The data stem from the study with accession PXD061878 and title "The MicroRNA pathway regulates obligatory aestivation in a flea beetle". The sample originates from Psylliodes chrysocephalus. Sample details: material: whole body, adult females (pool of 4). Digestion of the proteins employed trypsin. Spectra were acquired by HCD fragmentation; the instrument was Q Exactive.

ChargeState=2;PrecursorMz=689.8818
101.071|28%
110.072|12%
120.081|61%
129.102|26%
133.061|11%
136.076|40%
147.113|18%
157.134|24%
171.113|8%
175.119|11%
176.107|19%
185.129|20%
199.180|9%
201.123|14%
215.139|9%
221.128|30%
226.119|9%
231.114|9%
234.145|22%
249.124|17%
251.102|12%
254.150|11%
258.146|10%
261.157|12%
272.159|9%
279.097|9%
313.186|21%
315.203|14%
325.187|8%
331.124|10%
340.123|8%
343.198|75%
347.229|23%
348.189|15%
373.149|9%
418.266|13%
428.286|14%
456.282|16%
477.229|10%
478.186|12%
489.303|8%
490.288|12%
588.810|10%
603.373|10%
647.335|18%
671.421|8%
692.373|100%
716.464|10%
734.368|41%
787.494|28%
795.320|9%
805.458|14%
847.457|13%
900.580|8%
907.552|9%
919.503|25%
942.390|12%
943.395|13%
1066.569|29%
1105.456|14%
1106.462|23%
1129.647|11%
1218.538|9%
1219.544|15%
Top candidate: FTNDIAILTLEK selected as M+1
How sure: fairly high, 90%
Other possibilities: -
Molecular formula: C63H104N14O20
Explained intensity: 23%
Cleavages seen: 7 of 11
Residues whose order the peaks leave open: F1-T2, N3-D4, T9-E11
Peak identities: Imm-F = 120.081, y1-H2O = 129.102, y1 = 147.113, a2 = 221.128, b2-H2O = 231.114, b2 = 249.124, y2-H2O = 258.146, internal TND = 331.124, y4 = 490.288, y5 = 603.373, y6 = 716.464, y7 = 787.494, y8 = 900.580, y10 = 1129.647
Probable second peptide in the scan: ALQFNIPGVTYR, 2+, precursor 689.88. Ions: y1 = 175.119, b2 = 185.129, b3 = 313.186, y6 = 692.373, y7 = 805.458, y8 = 919.503, y9 = 1066.569